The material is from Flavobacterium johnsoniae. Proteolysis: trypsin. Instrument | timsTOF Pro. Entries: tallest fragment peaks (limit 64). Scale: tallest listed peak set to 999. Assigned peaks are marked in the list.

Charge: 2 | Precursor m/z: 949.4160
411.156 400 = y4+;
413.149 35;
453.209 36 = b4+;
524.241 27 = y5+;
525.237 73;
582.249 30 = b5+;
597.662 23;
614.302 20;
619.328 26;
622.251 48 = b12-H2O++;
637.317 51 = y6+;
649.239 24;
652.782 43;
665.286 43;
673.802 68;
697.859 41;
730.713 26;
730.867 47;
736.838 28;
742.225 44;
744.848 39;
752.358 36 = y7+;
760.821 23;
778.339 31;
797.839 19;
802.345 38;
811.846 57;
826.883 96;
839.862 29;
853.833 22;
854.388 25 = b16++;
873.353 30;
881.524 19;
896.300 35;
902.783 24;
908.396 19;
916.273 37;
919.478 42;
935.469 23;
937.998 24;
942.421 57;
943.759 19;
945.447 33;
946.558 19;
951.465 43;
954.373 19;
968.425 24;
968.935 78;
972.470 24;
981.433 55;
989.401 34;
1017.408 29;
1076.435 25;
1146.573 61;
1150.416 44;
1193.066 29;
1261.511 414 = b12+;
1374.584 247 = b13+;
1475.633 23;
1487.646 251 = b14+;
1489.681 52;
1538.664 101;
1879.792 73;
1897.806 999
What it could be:
  LDHSEGSFDSADLIYGGD (70%)